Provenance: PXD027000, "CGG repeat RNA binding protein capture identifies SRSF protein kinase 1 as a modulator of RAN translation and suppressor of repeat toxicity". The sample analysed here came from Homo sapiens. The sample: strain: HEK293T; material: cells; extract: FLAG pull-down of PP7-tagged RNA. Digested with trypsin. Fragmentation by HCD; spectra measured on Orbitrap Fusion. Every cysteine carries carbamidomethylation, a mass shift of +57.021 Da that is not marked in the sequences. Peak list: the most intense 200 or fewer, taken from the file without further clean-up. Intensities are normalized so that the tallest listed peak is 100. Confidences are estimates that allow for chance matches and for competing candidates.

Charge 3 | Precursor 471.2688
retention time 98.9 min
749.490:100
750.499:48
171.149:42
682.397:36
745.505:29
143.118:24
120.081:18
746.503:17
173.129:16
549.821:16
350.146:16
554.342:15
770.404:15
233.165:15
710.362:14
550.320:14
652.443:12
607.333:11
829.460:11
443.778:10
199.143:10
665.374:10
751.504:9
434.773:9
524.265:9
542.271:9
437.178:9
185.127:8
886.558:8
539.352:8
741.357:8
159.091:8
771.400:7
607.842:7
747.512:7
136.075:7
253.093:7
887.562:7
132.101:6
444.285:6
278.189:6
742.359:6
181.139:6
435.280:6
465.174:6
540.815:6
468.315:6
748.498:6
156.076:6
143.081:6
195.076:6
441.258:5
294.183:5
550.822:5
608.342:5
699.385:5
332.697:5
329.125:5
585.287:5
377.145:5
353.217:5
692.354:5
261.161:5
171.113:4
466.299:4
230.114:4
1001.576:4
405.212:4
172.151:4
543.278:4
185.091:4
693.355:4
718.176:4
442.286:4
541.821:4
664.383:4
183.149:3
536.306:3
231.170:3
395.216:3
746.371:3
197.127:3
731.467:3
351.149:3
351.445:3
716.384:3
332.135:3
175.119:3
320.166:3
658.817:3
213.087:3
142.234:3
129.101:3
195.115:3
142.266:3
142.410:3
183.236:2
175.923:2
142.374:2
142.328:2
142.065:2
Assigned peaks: y1 +R(+10.01) 185.127; y4 +ALV 468.315; y5 +A 539.352; y6 +L 652.443; y7 +P 749.490; y8 +H 886.558; y8²⁺ 443.778; y9 +D 1001.576; y10²⁺ +P 549.821; y11²⁺ +D 607.333; b2 +VV 199.143; y10-H2O²⁺ 540.815; a2 171.149; int PDH 350.146; int PLAA 353.217; int DPDH 465.174; int PLAAL 466.299; a2 M+1 172.151; int PDH M+1 351.149; y10²⁺ M+1 550.320; y10²⁺ M+2 550.822; y7 M+1 750.499; y7 M+2 751.504; y8 M+1 887.562
Proposed peptide: VVDPDHPLAALVR(+10.01), probability 99%
Mods: a heavy SILAC label on R13 | Formula: C57[13C]6H104N14[15N]4O18 | Theoretical neutral mass: 1410.7859 Da | Share of listed intensity explained: 41% | Protein match: Splicing factor, suppressor of white-apricot homolog (SFSWAP, Q12872) | Location: 319-331 | Protein's organism: Homo sapiens | Residues whose order the peaks leave open: A10-V12